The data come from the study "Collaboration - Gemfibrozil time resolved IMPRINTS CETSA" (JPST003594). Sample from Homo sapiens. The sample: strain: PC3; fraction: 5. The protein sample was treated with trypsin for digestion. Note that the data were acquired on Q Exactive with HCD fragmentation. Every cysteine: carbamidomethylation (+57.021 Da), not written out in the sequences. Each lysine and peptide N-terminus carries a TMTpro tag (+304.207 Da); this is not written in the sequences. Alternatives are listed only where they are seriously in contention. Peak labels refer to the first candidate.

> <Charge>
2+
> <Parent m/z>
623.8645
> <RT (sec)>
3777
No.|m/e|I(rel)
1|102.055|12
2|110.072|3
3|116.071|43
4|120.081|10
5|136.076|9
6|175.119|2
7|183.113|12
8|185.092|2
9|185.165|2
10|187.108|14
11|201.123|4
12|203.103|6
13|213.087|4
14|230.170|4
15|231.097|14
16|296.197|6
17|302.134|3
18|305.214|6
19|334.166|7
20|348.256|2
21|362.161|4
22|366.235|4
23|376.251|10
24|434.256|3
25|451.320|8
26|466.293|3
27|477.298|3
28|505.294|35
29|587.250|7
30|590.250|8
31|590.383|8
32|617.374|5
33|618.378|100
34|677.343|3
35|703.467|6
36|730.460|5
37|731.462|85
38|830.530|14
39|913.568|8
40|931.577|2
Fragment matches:
ion	m/z
imm(E)	102.055
y1	116.071
int. VT-H2O	183.113
y2	187.108
int. VT	201.123
int. TE-CO	203.103
int. TE-H2O	213.087
int. TE	231.097
int. TEA	302.134
intact tag	305.214
a1	348.256
b1	376.251
a2	477.298
b2	505.294
a3	590.383
b3	618.378
a4	703.467
b4	731.462
b5	830.530
b6-H2O	913.568
b6	931.577
Potential peptides:
  AELLVTEAP - 99%
Chemical formula: C50[13C]7H96N10[15N]2O18 | Monoisotopic mass: 1245.7141 Da | Mass error: +0.3 ppm | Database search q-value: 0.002 | From protein: Basement membrane-specific heparan sulfate proteoglycan core protein (HSPG2, P98160) | Position in protein: 1759-1767 | Protein's organism: Homo sapiens | Measured neutral mass: 1245.714 Da | Termini: one end was not made by the enzyme